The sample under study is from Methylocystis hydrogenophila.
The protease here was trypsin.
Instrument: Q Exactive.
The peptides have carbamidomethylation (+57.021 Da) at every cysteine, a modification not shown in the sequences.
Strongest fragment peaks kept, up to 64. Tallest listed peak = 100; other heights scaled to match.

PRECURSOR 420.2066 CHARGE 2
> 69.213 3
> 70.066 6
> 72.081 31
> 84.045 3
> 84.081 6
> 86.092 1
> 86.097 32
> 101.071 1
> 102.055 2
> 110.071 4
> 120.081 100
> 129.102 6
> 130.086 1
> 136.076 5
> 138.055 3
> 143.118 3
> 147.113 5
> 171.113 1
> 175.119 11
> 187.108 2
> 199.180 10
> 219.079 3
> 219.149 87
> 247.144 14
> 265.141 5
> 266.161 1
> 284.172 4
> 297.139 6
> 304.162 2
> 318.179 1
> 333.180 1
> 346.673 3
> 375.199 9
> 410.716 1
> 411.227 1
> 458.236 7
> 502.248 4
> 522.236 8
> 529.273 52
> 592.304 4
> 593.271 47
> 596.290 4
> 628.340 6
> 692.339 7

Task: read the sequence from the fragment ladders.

With a charge of 2+, the precursor at m/z 420.2066 amounts to 838.399 Da as a neutral molecule.

y fragments, read from the C-terminus, starting with one water and one proton (19.018):
y1 175.119: +156.101 = R
y2 304.162: +129.043 = E
y3 375.199: +71.037 = A
y4 522.236: +147.037 = M(+15.99)
y5 593.271: +71.035 = A
y6 692.339: +99.068 = V
Whole peptide (MH+) minus the last y ion: 147.07 = F

Starting from a proton (1.007), the b series reads from the N-terminus:
b2 247.144: +246.137 = maybe F + V; order not shown
b3 318.179: +71.035 = A

FVAM(ox)AER is the matched peptide, and its calculated mass is 838.401 Da.

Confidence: secure, 99%
Peaks accounted for: 72.081 imm(V); 84.045 imm(E-18); 102.055 imm(E); 120.081 imm(F); 143.118 int VA-28; 171.113 int VA; 175.119 y1; 219.079 int AM(ox); 219.149 a2; 247.144 b2; 265.141 y5-64^2; 297.139 y5^2; 304.162 y2; 318.179 b3; 346.673 y6^2; 375.199 y3; 458.236 y4-64; 522.236 y4; 529.273 y5-64; 593.271 y5; 628.340 y6-64; 692.339 y6